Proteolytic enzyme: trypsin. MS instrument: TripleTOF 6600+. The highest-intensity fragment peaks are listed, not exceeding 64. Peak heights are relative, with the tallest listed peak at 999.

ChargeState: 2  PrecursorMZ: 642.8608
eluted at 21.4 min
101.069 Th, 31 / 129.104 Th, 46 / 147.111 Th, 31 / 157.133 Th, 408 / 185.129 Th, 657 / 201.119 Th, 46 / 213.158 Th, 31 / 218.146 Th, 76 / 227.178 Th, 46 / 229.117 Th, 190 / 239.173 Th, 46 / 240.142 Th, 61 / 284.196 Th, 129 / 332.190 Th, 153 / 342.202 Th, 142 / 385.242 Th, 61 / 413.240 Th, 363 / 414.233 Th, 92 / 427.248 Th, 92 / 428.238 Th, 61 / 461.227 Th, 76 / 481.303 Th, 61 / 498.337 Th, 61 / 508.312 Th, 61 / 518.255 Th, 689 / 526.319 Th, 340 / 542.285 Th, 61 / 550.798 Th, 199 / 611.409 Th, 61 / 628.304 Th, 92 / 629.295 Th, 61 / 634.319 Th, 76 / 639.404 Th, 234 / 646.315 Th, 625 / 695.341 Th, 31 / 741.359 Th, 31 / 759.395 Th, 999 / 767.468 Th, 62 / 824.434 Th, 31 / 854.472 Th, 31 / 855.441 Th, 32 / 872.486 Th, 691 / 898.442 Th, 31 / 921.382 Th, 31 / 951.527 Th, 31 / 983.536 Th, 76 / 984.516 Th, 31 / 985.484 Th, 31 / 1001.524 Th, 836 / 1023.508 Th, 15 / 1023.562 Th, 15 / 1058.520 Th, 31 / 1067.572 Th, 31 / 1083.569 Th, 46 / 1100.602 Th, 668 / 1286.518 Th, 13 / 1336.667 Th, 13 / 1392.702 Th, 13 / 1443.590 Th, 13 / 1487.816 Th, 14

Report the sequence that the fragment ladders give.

For precursor m/z 642.8608 and charge 2+: neutral mass 1283.707 Da.

Reading from the C-terminal end, the y series starts at water plus a proton (19.018):
y1 147.111: +128.093 = K
y2 218.146: +71.035 = A
y3 332.190: +114.044 = N
y4 461.227: +129.037 = E
y5 518.255: +57.028 = G
y6 646.315: +128.060 = Q
y7 759.395: +113.080 = L/I
y8 872.486: +113.091 = L/I
y9 1001.524: +129.038 = E
y10 1100.602: +99.078 = V
From the end of the y ladder to the whole peptide (MH+): 184.11 = a gap that could be A + L/I

From a start of one proton (1.007), the b ions read from the N-terminal end:
b2 185.129: +184.122 = a gap that could be A + L/I
b3 284.196: +99.067 = V
b4 413.240: +129.044 = E
b5 526.319: +113.079 = L/I
b6 639.404: +113.085 = L/I
b7 767.468: +128.064 = Q
b? 1067.572: +300.104 = a gap that could be H + Y, or N + W
Subtracting water and the last b ion from MH+: 199.13 = a gap that could be A + K

What the steps support is {184.122}VELLQGENAK; they leave the rest open. I and L are not distinguished.

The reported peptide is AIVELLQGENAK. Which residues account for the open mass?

- AI: calculated 184.121, observed 184.122
Its calculated mass is 1283.709 Da, and the precursor gives 1283.707.

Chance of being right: 99%
What each peak is: 147.111: y1; 157.133: a2; 185.129: b2; 201.119: y2-17; 213.158: internal-IV; 218.146: y2; 229.117: internal-VE; 284.196: b3; 332.190: y3; 342.202: internal-IVE; 385.242: a4; 413.240: b4; 428.238: y8-17(2+); 461.227: y4; 508.312: b5-18; 518.255: y5; 526.319: b5; 542.285: y10-17(2+); 550.798: y10(2+); 611.409: a6; 628.304: y6-18; 629.295: y6-17; 639.404: b6; 646.315: y6; 759.395: y7; 767.468: b7; 854.472: y8-18; 855.441: y8-17; 872.486: y8; 984.516: y9-17; 1001.524: y9; 1067.572: b10; 1083.569: y10-17; 1100.602: y10